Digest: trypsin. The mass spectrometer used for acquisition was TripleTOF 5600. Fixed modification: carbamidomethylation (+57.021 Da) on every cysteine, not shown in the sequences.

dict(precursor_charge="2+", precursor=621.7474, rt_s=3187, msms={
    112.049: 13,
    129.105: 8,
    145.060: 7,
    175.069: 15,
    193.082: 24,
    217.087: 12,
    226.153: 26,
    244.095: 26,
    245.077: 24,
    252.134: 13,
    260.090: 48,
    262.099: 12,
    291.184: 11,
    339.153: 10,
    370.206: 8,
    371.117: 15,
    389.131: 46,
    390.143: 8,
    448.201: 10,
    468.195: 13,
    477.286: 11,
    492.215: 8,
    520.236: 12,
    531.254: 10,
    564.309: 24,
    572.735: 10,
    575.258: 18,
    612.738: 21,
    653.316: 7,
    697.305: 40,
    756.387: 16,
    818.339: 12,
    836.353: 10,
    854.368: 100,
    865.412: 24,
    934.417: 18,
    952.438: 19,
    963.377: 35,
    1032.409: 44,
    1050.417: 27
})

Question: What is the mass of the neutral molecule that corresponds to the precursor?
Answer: A neutral mass of 1241.480 Da follows from (m/z − 1.00728) × 2.

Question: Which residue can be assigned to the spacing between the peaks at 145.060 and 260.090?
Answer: Delta = 115.030; match: aspartate (D) (residue mass 115.027).

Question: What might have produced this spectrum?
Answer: SGDEPKT(ph)PASSS
How sure: 99%

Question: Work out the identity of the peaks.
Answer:
b2: 145.060
y2-H2O: 175.069
y2: 193.082
internal-DE: 245.077
b3: 260.090
y3-H2O: 262.099
b4-H2O: 371.117
b4: 389.131
y5: 448.201
y9²⁺: 492.215
b11-H3PO4²⁺: 520.236
internal-PKT(ph)PA: 575.258
p-H2O²⁺: 612.738
b7-H3PO4: 697.305
y8-H3PO4: 756.387
y8-H2O: 836.353
y8: 854.368
b9-H3PO4: 865.412
b10-H3PO4: 952.438
b9: 963.377
b10-H2O: 1032.409
b10: 1050.417

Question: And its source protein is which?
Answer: Heat shock factor-binding protein (HSBP, Q8GW48), residues 75 to 86; number of other genes with the same peptide: 3.

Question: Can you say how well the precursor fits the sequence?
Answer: That is an error of -0.8 ppm, since the calculated m/z is 621.7479.